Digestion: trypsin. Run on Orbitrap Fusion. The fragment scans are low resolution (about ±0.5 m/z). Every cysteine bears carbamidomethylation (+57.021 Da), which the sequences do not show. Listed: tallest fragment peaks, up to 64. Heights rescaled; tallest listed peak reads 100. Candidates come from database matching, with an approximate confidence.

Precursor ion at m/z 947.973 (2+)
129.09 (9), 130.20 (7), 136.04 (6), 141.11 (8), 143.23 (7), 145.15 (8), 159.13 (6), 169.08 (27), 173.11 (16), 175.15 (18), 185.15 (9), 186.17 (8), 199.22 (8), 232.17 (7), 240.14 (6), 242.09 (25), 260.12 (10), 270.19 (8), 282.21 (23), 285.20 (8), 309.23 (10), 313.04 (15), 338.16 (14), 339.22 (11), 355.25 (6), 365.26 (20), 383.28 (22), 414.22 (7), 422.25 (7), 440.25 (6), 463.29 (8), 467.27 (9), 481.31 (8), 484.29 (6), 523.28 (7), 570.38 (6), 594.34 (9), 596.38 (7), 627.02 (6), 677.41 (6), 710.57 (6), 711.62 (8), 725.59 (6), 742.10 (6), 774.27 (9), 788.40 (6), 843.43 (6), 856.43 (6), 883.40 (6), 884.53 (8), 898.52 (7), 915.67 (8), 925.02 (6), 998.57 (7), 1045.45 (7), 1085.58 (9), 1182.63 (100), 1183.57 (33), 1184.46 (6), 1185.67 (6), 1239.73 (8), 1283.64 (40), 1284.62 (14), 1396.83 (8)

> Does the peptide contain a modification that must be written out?
No modifications to list.

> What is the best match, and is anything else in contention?
TASAPALTPSTTTVEEYR (0.99)

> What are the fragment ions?
175.15 y1, 338.16 y2, 467.27 y3, 596.38 y4, 1085.58 y9, 1182.63 y10, 1283.64 y11, 1396.83 y12, 173.11 b2, 260.12 b3, 677.41 y5-H2O, 242.09 b3-H2O, 313.04 b4-H2O, 481.31 b6-H2O, 594.34 b7-H2O, 145.15 a2, 232.17 a3, 136.04 Imm-Y, 1183.57 y10+i, 1284.62 y11+i